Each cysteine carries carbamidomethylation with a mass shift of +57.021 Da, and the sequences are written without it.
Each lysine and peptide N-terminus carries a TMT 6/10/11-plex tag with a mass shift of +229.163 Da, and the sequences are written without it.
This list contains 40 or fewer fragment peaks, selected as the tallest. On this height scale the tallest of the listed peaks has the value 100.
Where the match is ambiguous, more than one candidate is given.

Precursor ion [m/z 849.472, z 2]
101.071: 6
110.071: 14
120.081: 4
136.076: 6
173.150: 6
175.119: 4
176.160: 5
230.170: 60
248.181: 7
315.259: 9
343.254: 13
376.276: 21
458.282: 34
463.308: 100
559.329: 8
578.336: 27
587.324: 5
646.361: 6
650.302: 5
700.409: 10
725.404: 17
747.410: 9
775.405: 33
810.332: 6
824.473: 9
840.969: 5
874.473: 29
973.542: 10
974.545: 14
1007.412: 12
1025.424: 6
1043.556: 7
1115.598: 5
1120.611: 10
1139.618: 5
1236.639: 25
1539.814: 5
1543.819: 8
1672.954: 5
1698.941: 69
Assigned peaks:
m/z 376.28: y1 +K
m/z 463.31: y2 +S
m/z 578.34: y3 +N(deam)
m/z 725.40: y4 +F
m/z 824.47: y5 +V
m/z 1139.62: y8 +SEV
m/z 343.25: b1 +L
m/z 458.28: b2 +D
m/z 559.33: b3 +T
m/z 646.36: b4 +S
m/z 775.41: b5 +E
m/z 874.47: b6 +V
m/z 973.54: b7 +V
m/z 1120.61: b8 +F
m/z 315.26: a1
m/z 747.41: a5
m/z 120.08: Imm-F
m/z 230.17: intact tag
Proposed sequence: LDTSEVVFN(deam)SK [0.99]
Theoretical neutral mass: 1696.9289 Da | Bonds covered: 10 of 10

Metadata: Sample from Homo sapiens. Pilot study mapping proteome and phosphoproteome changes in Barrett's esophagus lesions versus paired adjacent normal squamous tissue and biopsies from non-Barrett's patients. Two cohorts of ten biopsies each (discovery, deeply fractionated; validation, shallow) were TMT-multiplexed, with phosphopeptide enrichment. Recorded for this sample: material: esophageal biopsy; multiplexed: Barrett's esophagus, paired adjacent normal and non-Barrett's control biopsies. Protein cleavage by trypsin. The instrument used was Q Exactive HF-X. Where isotope peaks gave a fragment's charge, it was converted to its singly charged m/z.